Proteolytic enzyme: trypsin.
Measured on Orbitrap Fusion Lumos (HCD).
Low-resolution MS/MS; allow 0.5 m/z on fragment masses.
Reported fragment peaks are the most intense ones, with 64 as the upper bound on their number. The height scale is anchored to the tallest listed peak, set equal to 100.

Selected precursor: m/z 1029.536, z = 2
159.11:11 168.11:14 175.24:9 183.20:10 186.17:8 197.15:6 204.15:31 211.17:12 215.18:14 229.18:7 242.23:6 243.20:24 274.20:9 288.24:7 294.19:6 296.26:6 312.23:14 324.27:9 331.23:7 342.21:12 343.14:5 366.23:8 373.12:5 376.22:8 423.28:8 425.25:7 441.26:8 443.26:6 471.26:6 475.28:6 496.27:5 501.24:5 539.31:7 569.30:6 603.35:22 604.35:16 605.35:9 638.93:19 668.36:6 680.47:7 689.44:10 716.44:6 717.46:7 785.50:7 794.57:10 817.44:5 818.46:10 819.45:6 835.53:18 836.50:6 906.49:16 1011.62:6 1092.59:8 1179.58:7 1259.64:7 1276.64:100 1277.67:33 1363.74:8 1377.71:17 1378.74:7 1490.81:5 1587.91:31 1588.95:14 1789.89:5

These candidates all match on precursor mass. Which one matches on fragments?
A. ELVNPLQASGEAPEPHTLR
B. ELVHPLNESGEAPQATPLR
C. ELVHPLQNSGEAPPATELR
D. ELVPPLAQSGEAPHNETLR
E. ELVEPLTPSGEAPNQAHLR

E, i.e. ELVEPLTPSGEAPNQAHLR.

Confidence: confident
What each peak is: 1276.64 [y12], 1277.67 [y12 13C], 1587.91 [y15], 204.15 [y3-H2O++], 243.20 [b2], 638.93 [y12++], 835.53 [y7], 1377.71 [y13], 906.49 [y8], 1588.95 [y15 13C], 215.18 [a2], 342.21 [b3], 689.44 [y13++], 794.57 [y15++], 818.46 [y7-NH3], 324.27 [b3-H2O], 175.24 [y1], 1092.59 [y10], 1378.74 [y13 13C], 680.47 [y13-H2O++], 425.25 [y3], 785.50 [y15-H2O++], 288.24 [y2], 1259.64 [y12-NH3], 1179.58 [y11], 443.26 [a4], 819.45 [y7-NH3 13C], 471.26 [b4], 836.50 [y7 13C], 817.44 [y7-H2O], 1490.81 [y14], 496.27 [y4]